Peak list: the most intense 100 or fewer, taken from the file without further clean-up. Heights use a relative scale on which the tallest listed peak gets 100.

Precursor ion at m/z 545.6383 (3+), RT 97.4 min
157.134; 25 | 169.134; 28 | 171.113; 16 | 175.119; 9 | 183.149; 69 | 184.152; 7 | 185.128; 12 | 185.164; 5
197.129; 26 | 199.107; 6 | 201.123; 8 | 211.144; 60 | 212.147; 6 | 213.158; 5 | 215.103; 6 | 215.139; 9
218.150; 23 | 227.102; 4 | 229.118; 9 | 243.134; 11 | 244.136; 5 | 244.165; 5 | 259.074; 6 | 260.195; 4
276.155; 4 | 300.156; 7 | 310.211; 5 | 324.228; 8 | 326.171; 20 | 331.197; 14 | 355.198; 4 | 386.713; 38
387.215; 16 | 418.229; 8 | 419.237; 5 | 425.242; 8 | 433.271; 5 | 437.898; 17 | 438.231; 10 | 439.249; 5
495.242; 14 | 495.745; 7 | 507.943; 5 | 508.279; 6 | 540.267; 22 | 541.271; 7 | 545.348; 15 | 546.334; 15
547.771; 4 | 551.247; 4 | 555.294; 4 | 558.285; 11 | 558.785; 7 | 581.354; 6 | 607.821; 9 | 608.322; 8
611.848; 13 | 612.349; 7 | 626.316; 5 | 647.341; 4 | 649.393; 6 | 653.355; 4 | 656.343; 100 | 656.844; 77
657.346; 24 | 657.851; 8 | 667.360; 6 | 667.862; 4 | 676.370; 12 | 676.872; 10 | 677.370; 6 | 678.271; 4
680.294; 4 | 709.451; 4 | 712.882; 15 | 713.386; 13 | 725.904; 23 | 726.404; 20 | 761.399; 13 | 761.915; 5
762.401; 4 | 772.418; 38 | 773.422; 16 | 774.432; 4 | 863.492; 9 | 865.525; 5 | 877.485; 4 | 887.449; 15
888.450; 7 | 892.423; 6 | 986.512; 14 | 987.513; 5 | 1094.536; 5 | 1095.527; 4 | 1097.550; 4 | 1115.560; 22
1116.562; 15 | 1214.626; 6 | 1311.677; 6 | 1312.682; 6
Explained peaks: y2 +AK at 218.150, y4 +AE at 418.229, y7 +PEK at 772.418, y7 2+ at 386.713, y8 +D at 887.449, y9 +V at 986.512, y10 +E at 1115.560, y10 2+ at 558.285, y11 +V at 1214.626, y11 2+ at 607.821, y12 +P at 1311.677, y12 2+ at 656.343, y12 3+ at 437.898, y13 2+ +L at 712.882, y14 2+ +P at 761.399, y14 3+ at 507.943, b2 +IP at 211.144, b3 +L at 324.228, b6 +PVE at 649.393, b8 +VD at 863.492, y2-NH3 at 201.123, y10-H2O at 1097.550, y12-H2O 2+ at 647.341, a2 at 183.149, internal-PV-CO at 169.134, internal-PV at 197.129, internal-PE-CO at 199.107, internal-VD at 215.103, internal-PE at 227.102, internal-VE at 229.118, internal-LPV at 310.211, internal-PVE at 326.171, internal-PEK at 355.198, internal-PVEV at 425.242, internal-PVEVD at 540.267, internal-PEKAEA at 626.316, a2 13C at 184.152, b2 13C at 212.147, y7 2+ 13C at 387.215, y12 3+ 13C at 438.231, y14 3+ 13C at 508.279, internal-PVEVD 13C at 541.271, y10 2+ 13C at 558.785, y11 2+ 13C at 608.322, y12 2+ 13C at 656.844, y12 2+ 13C2 at 657.346, y12 2+ 13C3 at 657.851, y13 2+ 13C at 713.386, y7 13C at 773.422, y7 13C2 at 774.432, y8 13C at 888.450, y9 13C at 987.513, y10 13C at 1116.562, y12 13C at 1312.682
Assignment: IPLPVEVDPEKAEAK - firm, 99%
Modifications: none
Elemental formula: C74H123N17O24
Calculated mass: 1633.8927 Da
Precursor mass error: +0.2 ppm
Cleavages seen: 10 of 14
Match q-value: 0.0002
Organism: Aquifex aeolicus
Cleavage: one end was not made by the enzyme

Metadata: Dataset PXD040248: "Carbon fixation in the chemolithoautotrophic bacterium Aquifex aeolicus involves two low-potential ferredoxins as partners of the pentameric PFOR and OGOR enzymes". Source organism: Aquifex aeolicus. Digestion was done with trypsin. Fragmentation: HCD; instrument: Q Exactive.